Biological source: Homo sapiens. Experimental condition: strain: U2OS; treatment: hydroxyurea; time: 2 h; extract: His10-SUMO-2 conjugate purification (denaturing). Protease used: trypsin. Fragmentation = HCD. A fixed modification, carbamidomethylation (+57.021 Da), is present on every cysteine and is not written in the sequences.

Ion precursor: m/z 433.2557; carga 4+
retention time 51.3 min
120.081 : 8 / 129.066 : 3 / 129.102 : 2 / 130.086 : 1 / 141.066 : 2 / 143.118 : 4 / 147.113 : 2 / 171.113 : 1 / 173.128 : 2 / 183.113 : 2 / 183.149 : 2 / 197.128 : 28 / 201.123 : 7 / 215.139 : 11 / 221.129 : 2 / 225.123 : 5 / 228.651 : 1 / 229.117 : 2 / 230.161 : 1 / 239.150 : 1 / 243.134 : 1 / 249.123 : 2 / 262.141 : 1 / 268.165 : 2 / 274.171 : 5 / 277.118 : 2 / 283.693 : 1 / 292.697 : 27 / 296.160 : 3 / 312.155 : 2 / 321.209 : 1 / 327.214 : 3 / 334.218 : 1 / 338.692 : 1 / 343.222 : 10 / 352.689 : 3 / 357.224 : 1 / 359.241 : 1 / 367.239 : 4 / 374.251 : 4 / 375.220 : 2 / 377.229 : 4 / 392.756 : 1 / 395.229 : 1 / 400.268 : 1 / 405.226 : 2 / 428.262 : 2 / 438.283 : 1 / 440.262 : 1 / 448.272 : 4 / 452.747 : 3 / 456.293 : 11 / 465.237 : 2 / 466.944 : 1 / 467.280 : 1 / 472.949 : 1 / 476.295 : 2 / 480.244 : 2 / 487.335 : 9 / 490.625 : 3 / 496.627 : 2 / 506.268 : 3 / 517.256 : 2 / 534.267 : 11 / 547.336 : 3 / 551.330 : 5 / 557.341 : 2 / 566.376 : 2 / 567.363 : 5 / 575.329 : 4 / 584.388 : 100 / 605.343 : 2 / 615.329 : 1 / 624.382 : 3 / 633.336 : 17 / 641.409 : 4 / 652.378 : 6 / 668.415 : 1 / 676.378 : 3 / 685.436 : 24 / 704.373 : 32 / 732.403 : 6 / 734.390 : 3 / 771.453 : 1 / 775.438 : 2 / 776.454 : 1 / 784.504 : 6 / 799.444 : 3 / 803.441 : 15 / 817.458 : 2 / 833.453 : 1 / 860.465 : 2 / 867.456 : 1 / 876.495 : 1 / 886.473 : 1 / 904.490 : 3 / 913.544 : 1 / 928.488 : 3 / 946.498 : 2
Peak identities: y1 +K (147.113); y3 +RA (374.251); y4 +I (487.335); y5 +P (584.388); y5^2 (292.697); y6 +T (685.436); y6^2 (343.222); y7 +V (784.504); y7^2 (392.756); y8 +E (913.544); y12^3 (472.949); y13^3 +A (496.627); b2 +EL (243.134); b7 (817.458); b8 +E (946.498); y1-18 (129.102); y1-17 (130.086); y2-17 (201.123); y3-17 (357.224); y5-17 (567.363); y6-17 (668.415); y6-18^2 (334.218); y8-18^2 (448.272); b2-18 (225.123); b3-18 (296.160); b4-18 (395.229); b5-18 (551.330); b6-18 (652.378); b7-18 (799.444); b8-18 (928.488); b8-17^2 (465.237); a2 (215.139); int(AV-28) (143.118); int(AV) (171.113); int(TF-28) (221.129); int(EV) (229.117); int(TF) (249.123); int(FE) (277.118); int(AVR) (327.214); int(RTF) (405.226); int(AVRT) (428.262); int(PIRA) (438.283); int(RTFE) (534.267); imm. F (120.081)
Call: ELAVRTFEVTPIRAK
Confidence: near certain, 99%
Mass error: +2.9 ppm
Matched intensity: 58%
Source protein: Delta(14)-sterol reductase LBR (LBR, Q14739)
Measured neutral mass: 1728.994 Da
Residues the ladder does not order: E1-L2, V4-F7, R13-A14